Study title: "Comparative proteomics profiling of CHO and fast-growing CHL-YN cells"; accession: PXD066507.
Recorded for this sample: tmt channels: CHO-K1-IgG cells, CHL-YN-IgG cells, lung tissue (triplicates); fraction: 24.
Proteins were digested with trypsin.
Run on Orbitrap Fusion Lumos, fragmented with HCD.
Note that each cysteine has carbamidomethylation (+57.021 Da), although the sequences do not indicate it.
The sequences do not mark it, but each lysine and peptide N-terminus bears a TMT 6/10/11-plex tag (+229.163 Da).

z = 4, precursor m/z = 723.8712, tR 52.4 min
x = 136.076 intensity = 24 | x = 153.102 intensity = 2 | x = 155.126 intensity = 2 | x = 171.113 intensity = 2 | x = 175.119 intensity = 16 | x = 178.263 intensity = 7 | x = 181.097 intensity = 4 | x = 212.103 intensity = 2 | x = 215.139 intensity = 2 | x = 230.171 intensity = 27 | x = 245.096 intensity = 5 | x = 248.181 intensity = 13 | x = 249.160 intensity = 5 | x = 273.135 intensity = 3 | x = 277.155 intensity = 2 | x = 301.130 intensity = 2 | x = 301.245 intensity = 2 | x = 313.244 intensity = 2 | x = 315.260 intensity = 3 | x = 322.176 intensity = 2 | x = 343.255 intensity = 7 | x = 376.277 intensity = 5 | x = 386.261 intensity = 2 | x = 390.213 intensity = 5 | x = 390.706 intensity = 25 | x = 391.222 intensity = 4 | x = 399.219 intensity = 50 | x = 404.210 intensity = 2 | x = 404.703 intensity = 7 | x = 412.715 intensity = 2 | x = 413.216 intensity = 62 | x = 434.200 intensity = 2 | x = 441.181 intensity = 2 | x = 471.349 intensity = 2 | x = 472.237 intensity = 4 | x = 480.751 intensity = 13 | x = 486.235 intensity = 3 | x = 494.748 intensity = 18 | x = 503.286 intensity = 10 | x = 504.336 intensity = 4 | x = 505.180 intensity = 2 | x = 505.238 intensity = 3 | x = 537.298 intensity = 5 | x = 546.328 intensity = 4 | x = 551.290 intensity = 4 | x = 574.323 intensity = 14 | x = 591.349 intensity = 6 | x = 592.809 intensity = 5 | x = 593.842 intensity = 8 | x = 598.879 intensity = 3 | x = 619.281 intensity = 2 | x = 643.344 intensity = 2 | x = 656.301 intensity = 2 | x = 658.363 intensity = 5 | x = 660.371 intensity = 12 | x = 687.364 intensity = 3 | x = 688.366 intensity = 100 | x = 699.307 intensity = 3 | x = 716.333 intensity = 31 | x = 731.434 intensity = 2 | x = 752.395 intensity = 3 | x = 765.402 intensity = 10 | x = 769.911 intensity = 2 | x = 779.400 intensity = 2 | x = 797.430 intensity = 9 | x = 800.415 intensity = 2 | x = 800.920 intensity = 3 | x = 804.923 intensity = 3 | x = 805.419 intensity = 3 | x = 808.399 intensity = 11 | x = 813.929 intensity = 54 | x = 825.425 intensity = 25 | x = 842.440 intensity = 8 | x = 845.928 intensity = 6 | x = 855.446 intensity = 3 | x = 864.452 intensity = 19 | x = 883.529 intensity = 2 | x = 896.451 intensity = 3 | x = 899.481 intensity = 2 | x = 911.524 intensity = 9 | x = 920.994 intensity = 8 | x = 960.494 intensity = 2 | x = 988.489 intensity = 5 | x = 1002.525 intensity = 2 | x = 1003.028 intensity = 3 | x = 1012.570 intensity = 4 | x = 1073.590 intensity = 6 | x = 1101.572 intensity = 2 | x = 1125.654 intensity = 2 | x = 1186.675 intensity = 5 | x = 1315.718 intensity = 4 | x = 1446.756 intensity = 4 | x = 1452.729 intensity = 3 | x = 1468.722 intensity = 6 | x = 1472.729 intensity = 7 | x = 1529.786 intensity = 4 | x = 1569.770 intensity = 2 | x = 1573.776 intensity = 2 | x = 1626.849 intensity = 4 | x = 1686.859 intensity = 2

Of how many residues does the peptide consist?
Its length is 21 residues.

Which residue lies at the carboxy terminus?
Arginine (R)

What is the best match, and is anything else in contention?
ICANHYITPM(ox)MELKPNAGSDR (90%); else ICANHYITPMM(ox)ELKPNAGSDR (5%)

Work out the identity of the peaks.
ion	m/z
imm(Y)	136.076
y1	175.119
internal-PN	212.103
internal-IT	215.139
tag ion	230.171
internal-PM(ox)	245.096
internal-YI-CO	249.160
internal-HY-CO	273.135
internal-YI	277.155
internal-HY	301.130
a1	315.260
b1	343.255
b5-H2O++	404.210
b5-NH3++	404.703
b5++	413.216
y4	434.200
internal-LK	471.349
b6-NH3++	486.235
b6++	494.748
b2	503.286
internal-PM(ox)ME	505.180
y5	505.238
y8++	537.298
a3	546.328
b7++	551.290
b3	574.323
b8-H2O++	592.809
y9++	593.842
y6	619.281
y10++	658.363
a4	660.371
b4	688.366
y7-NH3	699.307
y7	716.333
internal-MELK	731.434
a5	797.430
b5-NH3	808.399
y13-CH4SO++	813.929
b5	825.425
y13++	845.928
y14-CH4SO++	864.452
y14++	896.451
a6	960.494
b6	988.489
y8	1073.590
b7	1101.572
y9	1186.675
y10	1315.718
y11	1446.756
y13-CH4SO	1626.849

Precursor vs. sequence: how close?
The calculated m/z comes out at 723.8697, for an error of +2.0 ppm.

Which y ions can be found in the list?
y1, y4, y5, y6, y7, y8, y9, y10, y11, y13 and y14.